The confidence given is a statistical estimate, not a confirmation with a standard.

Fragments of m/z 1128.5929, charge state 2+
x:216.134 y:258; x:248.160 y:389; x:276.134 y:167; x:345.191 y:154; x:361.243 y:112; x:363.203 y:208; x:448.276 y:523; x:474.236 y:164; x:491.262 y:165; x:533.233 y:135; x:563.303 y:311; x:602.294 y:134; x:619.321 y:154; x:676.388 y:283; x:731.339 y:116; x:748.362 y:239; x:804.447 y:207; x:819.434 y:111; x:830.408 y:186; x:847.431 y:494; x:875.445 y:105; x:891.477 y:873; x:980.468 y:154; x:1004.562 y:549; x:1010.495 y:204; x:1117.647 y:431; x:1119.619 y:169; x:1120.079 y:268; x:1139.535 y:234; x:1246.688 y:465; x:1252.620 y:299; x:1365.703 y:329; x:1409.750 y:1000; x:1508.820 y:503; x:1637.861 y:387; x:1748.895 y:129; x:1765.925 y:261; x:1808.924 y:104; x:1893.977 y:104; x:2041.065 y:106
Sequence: SKFQQEVYELLSQLDSITK, 99%
Molecular formula: C101H162N24O34
Theoretical neutral mass: 2255.1685 Da
Explained intensity: 95%
Taxon: Nasonia vitripennis
Observed mass: 2255.171 Da
Fragment ions:
216.134 → b2
248.160 → y2
276.134 → FQ internal
345.191 → b3-H2O
361.243 → y3
363.203 → b3
448.276 → y4
474.236 → b4-NH3
491.262 → b4
533.233 → FQQE internal
563.303 → y5
602.294 → b5-NH3
619.321 → b5
676.388 → y6
731.339 → b6-NH3
748.362 → b6
804.447 → y7
819.434 → y14²⁺
830.408 → b7-NH3
847.431 → b7
891.477 → y8
1004.562 → y9
1010.495 → b8
1117.647 → y10
1120.079 → parent-NH3²⁺
1139.535 → b9
1246.688 → y11
1252.620 → b10
1365.703 → b11
1409.750 → y12
1508.820 → y13
1637.861 → y14
1748.895 → y15-NH3
1765.925 → y15
1893.977 → y16
2041.065 → y17

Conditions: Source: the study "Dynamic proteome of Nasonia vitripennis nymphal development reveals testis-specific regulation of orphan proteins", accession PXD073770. The biological source of the sample is Nasonia vitripennis. Proteins were digested with trypsin. The instrument was Q Exactive HF.